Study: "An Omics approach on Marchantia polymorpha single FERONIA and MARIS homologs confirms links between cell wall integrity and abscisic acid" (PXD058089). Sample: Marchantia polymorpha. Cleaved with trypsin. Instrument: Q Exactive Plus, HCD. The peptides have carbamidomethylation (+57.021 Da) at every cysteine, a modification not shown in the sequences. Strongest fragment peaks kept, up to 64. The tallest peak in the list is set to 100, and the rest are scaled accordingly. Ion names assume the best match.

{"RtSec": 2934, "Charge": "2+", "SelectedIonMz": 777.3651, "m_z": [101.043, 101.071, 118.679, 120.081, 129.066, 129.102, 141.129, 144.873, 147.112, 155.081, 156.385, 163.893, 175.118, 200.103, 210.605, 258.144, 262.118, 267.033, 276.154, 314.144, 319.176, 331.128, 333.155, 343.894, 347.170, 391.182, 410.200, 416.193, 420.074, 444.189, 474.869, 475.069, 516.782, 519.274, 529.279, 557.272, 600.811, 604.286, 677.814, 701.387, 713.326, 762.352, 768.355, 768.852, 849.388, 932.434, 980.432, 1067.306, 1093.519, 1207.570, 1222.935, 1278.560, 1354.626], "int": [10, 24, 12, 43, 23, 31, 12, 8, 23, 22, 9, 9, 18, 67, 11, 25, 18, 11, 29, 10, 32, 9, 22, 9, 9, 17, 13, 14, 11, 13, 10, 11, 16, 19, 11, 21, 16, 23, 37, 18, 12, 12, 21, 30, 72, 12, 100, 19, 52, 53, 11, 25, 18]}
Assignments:
147.112: y1
276.154: y2
391.182: y3
519.274: y4
762.352: y6
849.388: y7
980.432: y8
1093.519: y9
1207.570: y10
604.286: y10(2+)
1354.626: y11
677.814: y11(2+)
713.326: y12(2+)
129.066: b2
200.103: b3
347.170: b4
1278.560: b12
129.102: y1-H2O
258.144: y2-H2O
416.193: y7-H2O(2+)
444.189: b5-NH3
557.272: b6-NH3
101.071: a2
319.176: a4
768.355: precursor-H2O(2+)
768.852: precursor-NH3(2+)
262.118: int. FN
333.155: int. AFN
120.081: F immonium
Rank 1: GAAFNLMSNEKDEK
Confidence: 99%
Elemental formula: C65H104N18O24S
Theoretical neutral mass: 1552.7192 Da
Precursor mass error: -2.3 ppm
Matched intensity: 75%
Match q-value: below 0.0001
Measured neutral mass: 1552.716 Da